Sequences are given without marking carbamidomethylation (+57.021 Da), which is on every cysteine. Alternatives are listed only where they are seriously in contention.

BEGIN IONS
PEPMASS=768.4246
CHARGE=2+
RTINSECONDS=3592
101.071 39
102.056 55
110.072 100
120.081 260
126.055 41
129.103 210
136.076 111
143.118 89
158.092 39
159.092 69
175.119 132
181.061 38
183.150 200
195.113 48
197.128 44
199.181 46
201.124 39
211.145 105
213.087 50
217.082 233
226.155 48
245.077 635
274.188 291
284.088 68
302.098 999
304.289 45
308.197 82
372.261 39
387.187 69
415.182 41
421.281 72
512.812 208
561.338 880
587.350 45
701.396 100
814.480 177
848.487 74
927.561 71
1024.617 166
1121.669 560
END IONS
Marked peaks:
175.12	y1 +R
274.19	y2 +V
587.35	y5 +ALE
701.40	y6 +N
814.48	y7 +L
927.56	y8 +I
1024.62	y9 +P
512.81	y9++
1121.67	y10 +P
561.34	y10++
245.08	b2 +DE
302.10	b3 +G
415.18	b4 +L
158.09	y1-NH3
284.09	b3-H2O
217.08	a2
387.19	a4
183.15	int. LP-CO
195.11	int. PP
211.15	int. LP
308.20	int. LPP
421.28	int. LPPI
102.06	imm E
Rank 1: DEGLPPILNALEVR, firm
Mods: none
Chemical formula: C68H114N18O22
Calculated monoisotopic mass: 1534.8355 Da
Precursor mass error: -0.6 ppm
Measured neutral mass: 1534.835 Da
Termini: one end was not made by the enzyme

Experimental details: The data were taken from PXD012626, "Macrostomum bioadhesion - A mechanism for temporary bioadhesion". organism=Macrostomum lignano. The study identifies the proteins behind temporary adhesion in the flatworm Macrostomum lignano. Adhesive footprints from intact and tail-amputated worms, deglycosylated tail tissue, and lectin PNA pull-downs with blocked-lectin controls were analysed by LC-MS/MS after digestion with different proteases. The sample: strain: DV1. Digestion: trypsin. Measured on Q Exactive (HCD).